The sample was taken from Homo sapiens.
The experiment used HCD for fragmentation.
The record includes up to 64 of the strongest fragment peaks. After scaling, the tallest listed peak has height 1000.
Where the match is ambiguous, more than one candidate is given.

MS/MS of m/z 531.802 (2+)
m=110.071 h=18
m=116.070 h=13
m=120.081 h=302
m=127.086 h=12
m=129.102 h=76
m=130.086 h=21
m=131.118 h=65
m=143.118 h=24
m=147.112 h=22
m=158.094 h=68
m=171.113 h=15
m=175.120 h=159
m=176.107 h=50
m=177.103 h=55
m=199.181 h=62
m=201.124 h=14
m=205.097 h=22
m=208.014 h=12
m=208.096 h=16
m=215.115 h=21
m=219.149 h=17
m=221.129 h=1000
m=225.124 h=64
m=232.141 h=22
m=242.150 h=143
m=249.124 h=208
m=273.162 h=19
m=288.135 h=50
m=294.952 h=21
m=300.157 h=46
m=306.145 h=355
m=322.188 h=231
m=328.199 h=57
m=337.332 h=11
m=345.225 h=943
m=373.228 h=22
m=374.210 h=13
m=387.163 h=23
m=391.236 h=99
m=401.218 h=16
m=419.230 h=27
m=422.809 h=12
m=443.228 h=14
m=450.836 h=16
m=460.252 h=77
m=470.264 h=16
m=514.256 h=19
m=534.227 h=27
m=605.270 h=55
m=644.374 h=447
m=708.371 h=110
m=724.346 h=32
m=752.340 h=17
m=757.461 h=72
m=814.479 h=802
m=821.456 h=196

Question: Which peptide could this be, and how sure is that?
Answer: TFGLIADLGR (0.99)

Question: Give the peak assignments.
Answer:
| m/z | ion |
|---|---|
| 175.12 | y1 |
| 232.14 | y2 |
| 345.23 | y3 |
| 460.25 | y4 |
| 644.37 | y6 |
| 757.46 | y7 |
| 814.48 | y8 |
| 249.12 | b2 |
| 306.15 | b3 |
| 419.23 | b4 |
| 158.09 | y1-NH3 |
| 215.12 | y2-NH3 |
| 328.20 | y3-NH3 |
| 443.23 | y4-NH3 |
| 288.14 | b3-H2O |
| 401.22 | b4-H2O |
| 221.13 | a2 |
| 391.24 | a4 |
| 143.12 | int GL-CO |
| 171.11 | int GL |
| 177.10 | int FG-CO |
| 205.10 | int FG |
| 300.16 | int IAD |
| 120.08 | immonium F |